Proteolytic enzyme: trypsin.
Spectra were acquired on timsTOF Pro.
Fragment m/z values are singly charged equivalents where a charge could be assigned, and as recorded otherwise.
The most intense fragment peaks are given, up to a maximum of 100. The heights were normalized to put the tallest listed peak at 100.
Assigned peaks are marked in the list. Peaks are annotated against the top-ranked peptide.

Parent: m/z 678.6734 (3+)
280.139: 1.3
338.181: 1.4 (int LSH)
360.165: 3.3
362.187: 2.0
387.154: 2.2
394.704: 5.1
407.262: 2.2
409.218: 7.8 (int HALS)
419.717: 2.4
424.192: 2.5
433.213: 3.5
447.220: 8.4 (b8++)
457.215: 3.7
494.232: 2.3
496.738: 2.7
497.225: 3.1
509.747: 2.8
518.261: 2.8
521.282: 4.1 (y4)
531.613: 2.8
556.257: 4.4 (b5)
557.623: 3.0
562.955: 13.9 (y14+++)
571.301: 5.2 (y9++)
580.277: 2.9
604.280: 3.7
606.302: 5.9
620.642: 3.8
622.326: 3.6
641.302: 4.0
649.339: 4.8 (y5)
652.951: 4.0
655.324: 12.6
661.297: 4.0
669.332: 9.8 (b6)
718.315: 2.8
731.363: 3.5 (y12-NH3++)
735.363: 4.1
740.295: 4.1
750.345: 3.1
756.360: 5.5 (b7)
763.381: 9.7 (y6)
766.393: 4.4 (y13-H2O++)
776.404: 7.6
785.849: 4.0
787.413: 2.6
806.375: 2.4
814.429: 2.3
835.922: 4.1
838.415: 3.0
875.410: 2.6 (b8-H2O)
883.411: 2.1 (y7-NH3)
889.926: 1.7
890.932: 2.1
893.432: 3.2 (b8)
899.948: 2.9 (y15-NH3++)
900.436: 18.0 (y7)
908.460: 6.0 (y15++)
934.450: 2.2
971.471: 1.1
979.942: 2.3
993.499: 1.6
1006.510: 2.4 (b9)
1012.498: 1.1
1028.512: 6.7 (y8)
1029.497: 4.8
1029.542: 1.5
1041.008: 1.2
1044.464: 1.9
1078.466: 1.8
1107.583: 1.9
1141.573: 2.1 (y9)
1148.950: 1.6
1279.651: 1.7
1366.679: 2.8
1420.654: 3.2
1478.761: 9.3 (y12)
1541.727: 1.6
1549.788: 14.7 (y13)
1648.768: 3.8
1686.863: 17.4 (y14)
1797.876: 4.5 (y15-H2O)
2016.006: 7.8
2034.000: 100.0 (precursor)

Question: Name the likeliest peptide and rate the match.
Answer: AFEHALSHIQHNQFQAR
Certainty: 99%